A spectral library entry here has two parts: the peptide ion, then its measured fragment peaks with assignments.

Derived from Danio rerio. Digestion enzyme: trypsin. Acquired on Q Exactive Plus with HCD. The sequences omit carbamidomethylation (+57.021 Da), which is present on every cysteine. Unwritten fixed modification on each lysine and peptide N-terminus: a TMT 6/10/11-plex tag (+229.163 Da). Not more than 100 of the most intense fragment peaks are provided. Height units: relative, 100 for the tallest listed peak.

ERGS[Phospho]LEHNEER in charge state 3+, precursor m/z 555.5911
102.0547	1	immonium E
110.0712	8	immonium H
112.0868	4	immonium R-NH3
115.0861	2	?
120.0803	1	?
136.0611	3	?
158.0920	1	y1-NH3
175.1183	13	y1
188.0698	1	?
217.2282	1	?
226.1174	1	?
230.1692	3	whole tag
244.0921	1	int(NE)
248.1789	2	?
258.1586	2	b2^2+
259.1380	1	?
269.1230	1	?
286.6695	2	b3^2+
291.6559	1	?
295.6749	1	?
304.1428	1	?
304.1600	11	y2
321.1804	8	b4-H3PO4^2+
330.1843	1	?
342.6538	2	y5^2+
355.2094	1	?
359.2113	1	b1
363.7242	2	?
377.7219	3	b5-H3PO4^2+
414.2472	2	?
428.2450	2	?
442.2428	3	b6-H3PO4^2+
451.2499	2	?
457.2611	6	?
457.9294	3	?
462.2634	1	?
464.8926	1	?
471.7610	1	?
478.2951	2	?
479.2529	2	?
485.7575	3	?
491.2324	1	b6^2+
491.5898	1	?
494.2699	1	?
496.7773	1	?
496.9120	1	?
497.2599	1	?
497.7980	1	?
500.2750	4	?
500.9431	1	?
501.2706	1	?
502.9241	1	?
503.6035	1	?
507.8029	1	?
508.2709	2	?
508.9208	3	?
510.7725	3	b7-H3PO4^2+
511.2478	1	?
511.5811	2	?
513.5988	3	?
516.9273	7	?
517.2546	15	?
517.9454	4	?
522.5973	5	?
522.8881	1	?
522.9294	100	p-H3PO4^3+
523.2792	56	?
523.8992	3	?
528.9339	26	?
542.8154	2	?
547.2427	2	y4
549.5844	1	p-H2O^3+
567.7952	5	b8-H3PO4^2+
576.7984	2	?
598.3279	4	?
618.3176	2	?
623.8024	2	?
624.3277	1	?
632.3149	7	b9-H3PO4^2+
641.3170	3	?
646.8416	2	?
682.8340	1	?
684.3029	5	y5
696.8372	3	b10-H3PO4^2+
704.8296	1	?
705.3328	3	?
705.8338	5	?
707.3644	4	?
714.3469	2	?
795.3325	1	y6-H2O
813.3449	2	y6
823.3304	1	?
866.4536	1	?
926.4234	2	y7
Match confidence: secure, 99%